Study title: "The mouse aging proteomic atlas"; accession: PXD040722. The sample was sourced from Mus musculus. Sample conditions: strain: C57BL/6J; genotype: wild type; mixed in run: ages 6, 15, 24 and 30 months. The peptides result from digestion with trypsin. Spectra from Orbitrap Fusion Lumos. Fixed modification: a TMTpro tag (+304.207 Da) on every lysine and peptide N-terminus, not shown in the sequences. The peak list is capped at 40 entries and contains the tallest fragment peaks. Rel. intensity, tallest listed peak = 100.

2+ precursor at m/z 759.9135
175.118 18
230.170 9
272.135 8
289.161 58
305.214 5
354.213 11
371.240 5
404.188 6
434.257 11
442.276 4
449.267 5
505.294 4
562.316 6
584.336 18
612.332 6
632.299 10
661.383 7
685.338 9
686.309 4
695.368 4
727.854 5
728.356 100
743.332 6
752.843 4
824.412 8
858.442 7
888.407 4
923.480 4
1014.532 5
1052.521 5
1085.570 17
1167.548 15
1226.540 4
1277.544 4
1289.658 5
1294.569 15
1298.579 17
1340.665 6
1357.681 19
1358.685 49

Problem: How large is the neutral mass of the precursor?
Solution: 1517.812 Da, calculated as (m/z − 1.00728) × 2.

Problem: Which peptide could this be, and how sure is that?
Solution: EAGVGNGTSAPVR
Assignment confidence: 0.99

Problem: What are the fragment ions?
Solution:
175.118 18 y1+
230.170 9 ?
272.135 8 ?
289.161 58 ?
305.214 5 tag ion
354.213 11 y3-NH3+
371.240 5 y3+
404.188 6 ?
434.257 11 b1+
442.276 4 y4+
449.267 5 ?
505.294 4 b2+
562.316 6 b3+
584.336 18 ?
612.332 6 ?
632.299 10 ?
661.383 7 b4+
685.338 9 ?
686.309 4 ?
695.368 4 ?
727.854 5 ?
728.356 100 ?
743.332 6 ?
752.843 4 ?
824.412 8 ?
858.442 7 y9+
888.407 4 ?
923.480 4 ?
1014.532 5 y11+
1052.521 5 ?
1085.570 17 y12+
1167.548 15 ?
1226.540 4 ?
1277.544 4 ?
1289.658 5 ?
1294.569 15 ?
1298.579 17 ?
1340.665 6 ?
1357.681 19 ?
1358.685 49 ?

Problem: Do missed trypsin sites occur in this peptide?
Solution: None.

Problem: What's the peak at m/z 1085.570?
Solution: The ion y12+ gives the peak at m/z 1085.570; it corresponds to the last 12 residues (AGVGNGTSAPVR), charge 1+.

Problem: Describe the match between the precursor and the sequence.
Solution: Calculated m/z: 759.9134; error: +0.1 ppm.